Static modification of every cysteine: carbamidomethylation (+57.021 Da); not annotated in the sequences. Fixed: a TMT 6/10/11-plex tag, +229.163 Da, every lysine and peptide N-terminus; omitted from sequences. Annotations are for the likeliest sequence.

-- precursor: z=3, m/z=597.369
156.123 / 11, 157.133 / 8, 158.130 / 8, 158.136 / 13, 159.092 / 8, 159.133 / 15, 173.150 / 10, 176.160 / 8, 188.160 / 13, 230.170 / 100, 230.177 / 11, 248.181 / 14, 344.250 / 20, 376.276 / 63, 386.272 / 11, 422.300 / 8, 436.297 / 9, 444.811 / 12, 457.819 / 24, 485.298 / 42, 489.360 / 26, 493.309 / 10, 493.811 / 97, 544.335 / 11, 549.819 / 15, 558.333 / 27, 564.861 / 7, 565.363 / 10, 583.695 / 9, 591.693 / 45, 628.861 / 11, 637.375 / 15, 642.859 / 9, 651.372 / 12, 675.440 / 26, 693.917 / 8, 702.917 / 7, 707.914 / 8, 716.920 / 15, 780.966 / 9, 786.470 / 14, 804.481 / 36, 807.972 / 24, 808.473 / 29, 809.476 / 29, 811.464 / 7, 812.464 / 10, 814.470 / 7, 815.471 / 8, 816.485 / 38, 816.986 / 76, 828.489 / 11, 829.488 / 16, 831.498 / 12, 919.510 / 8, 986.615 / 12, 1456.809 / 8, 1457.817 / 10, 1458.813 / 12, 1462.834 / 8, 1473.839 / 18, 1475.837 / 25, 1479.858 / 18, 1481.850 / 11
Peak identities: 376.28 is y1; 489.36 is y2; 675.44 is y3; 804.48 is y4; 919.51 is y5; 702.92 is y7(2+); 386.27 is b1; 436.30 is b3(2+); 986.62 is b4; 493.81 is b4(2+); 558.33 is b5(2+); 651.37 is b6(2+); 707.91 is b7(2+); 786.47 is y4-18; 693.92 is y7-18(2+); 485.30 is b4-17(2+); 549.82 is b5-17(2+); 642.86 is b6-17(2+); 591.69 is parent-17(3+); 159.09 is imm. W; 230.17 is intact tag
Putative peptide: RKQDEWIK
Certainty: confident
Other contenders: none in contention
Calculated mass: 1789.0819 Da; Bonds covered: 6 of 7; From protein: Ubiquitin carboxyl-terminal hydrolase 14 (USP14, P54578); Protein positions: 442-449; Taxon: Homo sapiens; Stretches of unproven order: K2-Q3

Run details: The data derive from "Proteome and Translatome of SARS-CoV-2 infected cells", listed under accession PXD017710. The specimen is from Homo sapiens. The sample: run type: fraction series; material: cells; fraction: 6. The proteins were cleaved with trypsin. Fragmentation: HCD; instrument: Q Exactive HF.